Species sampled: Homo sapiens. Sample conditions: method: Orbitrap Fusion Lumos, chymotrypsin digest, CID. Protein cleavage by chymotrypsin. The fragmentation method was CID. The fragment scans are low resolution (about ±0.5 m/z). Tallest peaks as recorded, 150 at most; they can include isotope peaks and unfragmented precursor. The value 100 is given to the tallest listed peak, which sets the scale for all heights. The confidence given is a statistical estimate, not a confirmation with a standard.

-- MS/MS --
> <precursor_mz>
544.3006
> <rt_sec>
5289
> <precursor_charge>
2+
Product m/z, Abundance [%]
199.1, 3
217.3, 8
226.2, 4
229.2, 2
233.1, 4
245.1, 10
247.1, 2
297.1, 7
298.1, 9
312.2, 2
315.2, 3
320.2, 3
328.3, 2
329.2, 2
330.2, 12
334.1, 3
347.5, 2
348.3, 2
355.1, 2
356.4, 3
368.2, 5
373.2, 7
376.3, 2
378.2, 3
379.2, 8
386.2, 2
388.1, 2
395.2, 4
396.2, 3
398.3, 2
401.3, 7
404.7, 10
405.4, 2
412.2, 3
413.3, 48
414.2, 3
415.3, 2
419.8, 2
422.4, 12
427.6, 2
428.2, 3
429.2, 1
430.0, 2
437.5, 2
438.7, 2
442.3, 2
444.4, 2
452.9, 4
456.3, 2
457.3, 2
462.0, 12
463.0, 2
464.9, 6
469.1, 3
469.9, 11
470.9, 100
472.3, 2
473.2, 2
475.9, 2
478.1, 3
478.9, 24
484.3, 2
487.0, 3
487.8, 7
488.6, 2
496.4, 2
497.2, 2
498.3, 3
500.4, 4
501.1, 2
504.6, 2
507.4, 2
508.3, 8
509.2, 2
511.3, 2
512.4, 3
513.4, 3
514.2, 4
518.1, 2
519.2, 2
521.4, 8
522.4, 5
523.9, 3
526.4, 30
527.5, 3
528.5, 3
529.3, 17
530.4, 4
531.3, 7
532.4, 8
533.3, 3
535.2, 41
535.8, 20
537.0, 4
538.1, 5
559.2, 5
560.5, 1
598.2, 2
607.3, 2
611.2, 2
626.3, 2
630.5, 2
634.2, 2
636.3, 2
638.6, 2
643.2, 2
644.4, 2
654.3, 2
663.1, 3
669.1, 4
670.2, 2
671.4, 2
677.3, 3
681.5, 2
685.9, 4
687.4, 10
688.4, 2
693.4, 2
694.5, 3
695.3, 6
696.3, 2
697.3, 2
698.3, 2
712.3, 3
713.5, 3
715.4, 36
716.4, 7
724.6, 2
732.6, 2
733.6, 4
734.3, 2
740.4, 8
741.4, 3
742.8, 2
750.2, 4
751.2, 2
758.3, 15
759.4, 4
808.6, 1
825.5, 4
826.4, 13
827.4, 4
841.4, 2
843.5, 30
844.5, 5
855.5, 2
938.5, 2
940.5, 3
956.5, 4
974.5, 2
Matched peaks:
233.1	y2 +TL
330.2	y3 +P
401.3	y4 +A
529.3	y5 +K
715.4	y6 +W
843.5	y7 +Q
422.4	y7^2+
470.9	y8^2+ +P
245.1	b2 +FP
373.2	b3 +Q
559.2	b4 +W
687.4	b5 +K
758.3	b6 +A
956.5	b8 +PT
478.9	b8^2+
511.3	y5-H2O
825.5	y7-H2O
826.4	y7-NH3
413.3	y7-H2O^2+
740.4	b6-H2O
535.2	precursor-H2O^2+
530.4	y5 M+1
688.4	b5 M+1
716.4	y6 M+1
759.4	b6 M+1
844.5	y7 M+1
Ranking: {"FPQWKAPTL": 0.99}
Chemical formula: C54H78N12O12
Monoisotopic mass: 1086.5862 Da
Precursor mass error: +0.4 ppm
Intensity explained: 50%
Backbone bonds with an ion: 8 of 8
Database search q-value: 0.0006
Protein: Pepsin A-3 (PGA3, P0DJD8)
Protein positions: 54-62
Species: Homo sapiens
Precursor neutral mass: 1086.587 Da
Stretches of unproven order: none